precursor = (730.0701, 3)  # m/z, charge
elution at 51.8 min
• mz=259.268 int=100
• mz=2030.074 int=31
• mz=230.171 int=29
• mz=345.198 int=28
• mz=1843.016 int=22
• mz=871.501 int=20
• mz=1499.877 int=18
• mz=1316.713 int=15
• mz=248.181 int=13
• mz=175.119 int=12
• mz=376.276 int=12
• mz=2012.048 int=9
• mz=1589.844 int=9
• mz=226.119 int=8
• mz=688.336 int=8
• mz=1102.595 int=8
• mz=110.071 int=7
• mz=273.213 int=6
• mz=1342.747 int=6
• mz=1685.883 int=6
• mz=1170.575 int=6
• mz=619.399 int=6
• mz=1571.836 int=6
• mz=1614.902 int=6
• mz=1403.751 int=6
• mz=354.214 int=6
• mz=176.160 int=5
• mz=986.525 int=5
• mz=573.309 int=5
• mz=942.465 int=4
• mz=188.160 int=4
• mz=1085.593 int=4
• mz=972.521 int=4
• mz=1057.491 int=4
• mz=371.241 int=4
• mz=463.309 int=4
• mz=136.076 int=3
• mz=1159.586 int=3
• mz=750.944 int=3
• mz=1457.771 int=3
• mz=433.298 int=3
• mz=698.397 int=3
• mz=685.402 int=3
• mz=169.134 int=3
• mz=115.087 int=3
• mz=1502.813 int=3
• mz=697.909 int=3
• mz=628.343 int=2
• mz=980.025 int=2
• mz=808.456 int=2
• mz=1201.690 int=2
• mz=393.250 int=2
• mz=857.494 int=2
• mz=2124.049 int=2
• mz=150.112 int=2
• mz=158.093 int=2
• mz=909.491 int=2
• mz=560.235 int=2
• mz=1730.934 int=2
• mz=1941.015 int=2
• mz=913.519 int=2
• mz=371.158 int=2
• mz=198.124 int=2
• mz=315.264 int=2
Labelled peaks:
* 175.12 = y(1)
* 371.24 = y(3)
* 685.40 = y(6)
* 871.50 = y(8)
* 986.53 = y(9)
* 1085.59 = y(10)
* 1499.88 = y(12)
* 1614.90 = y(13)
* 1843.02 = y(15)
* 345.20 = b(1)
* 573.31 = b(3)
* 688.34 = b(4)
* 1201.69 = b(7)
* 1316.71 = b(8)
* 1403.75 = b(9)
* 1502.81 = b(10)
* 1589.84 = b(11)
* 158.09 = y(1)-17
* 354.21 = y(3)-17
* 1571.84 = b(11)-18
* 230.17 = whole tag
Ranked matches:
1. (+229.16)-N(+0.98)LDDGK(+229.16)VDSVSVQPVR picked at isotope +1 (prob. 0.90)
Mods: a TMT 6/10/11-plex tag on the N-terminus, deamidation on N1 and a TMT 6/10/11-plex tag on K6
Monoisotopic mass: 2186.1949 Da
Share of listed intensity explained: 41%
Bond coverage: 11 of 15
Taxon: Bacillus subtilis
Observed mass: 2187.188 Da (M+1 peak)
Residues whose order the peaks leave open: L2-D3, G5-K6, V12-Q13, P14-V15

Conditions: The sample originates from Bacillus subtilis PY79. Recorded for this sample: strain: PY79; material: mature spores; extract: high pH reversed-phase peptide fraction; fraction: 2. The digesting enzyme was trypsin. MS used: Orbitrap Fusion.